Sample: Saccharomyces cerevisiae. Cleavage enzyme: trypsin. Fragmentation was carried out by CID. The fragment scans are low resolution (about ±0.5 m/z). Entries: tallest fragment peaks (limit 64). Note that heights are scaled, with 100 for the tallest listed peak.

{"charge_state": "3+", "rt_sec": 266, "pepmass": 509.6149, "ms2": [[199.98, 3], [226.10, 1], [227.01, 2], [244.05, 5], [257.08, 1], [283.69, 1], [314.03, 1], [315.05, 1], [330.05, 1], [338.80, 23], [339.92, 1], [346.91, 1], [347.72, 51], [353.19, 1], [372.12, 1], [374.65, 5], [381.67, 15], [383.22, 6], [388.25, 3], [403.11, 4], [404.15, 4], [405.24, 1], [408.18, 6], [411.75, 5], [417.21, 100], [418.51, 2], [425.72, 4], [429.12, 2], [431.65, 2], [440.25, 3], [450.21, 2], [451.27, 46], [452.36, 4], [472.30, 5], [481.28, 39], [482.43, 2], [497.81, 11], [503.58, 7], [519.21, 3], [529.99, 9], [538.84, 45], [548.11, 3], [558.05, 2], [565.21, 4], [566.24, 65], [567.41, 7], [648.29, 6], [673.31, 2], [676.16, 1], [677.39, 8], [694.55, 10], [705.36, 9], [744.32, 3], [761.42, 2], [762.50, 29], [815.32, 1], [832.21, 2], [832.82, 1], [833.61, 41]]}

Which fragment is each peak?
347.72 y3++
381.67 b5++
383.22 y4++
408.18 b6-H2O++
411.75 y5++
417.21 b6++
440.25 y6++
451.27 y1+
452.36 y1+ iso1
472.30 b7-H2O++
481.28 b7++
519.21 b2+
529.99 b8-H2O++
538.84 b8++
566.24 y2+
567.41 y2+ iso1
648.29 b3+
677.39 y3-NH3+
694.55 y3+
705.36 b4+
744.32 b5-H2O+
762.50 b5+
833.61 b6+

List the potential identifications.
[+304.2054]-VDEGGAQDK[+304.2054] [99%]

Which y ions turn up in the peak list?
y1, y2, y3, y4, y5 and y6.

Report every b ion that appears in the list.
b2, b3, b4, b5, b6, b7 and b8.

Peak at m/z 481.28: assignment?
Peak m/z 481.28 -> b7++: the first 7 residues (VDEGGAQ), charge 2+.

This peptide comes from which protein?
ATP-dependent molecular chaperone HSC82 (HSC82, P15108), residues 625 to 633; number of other genes with the same peptide: 1.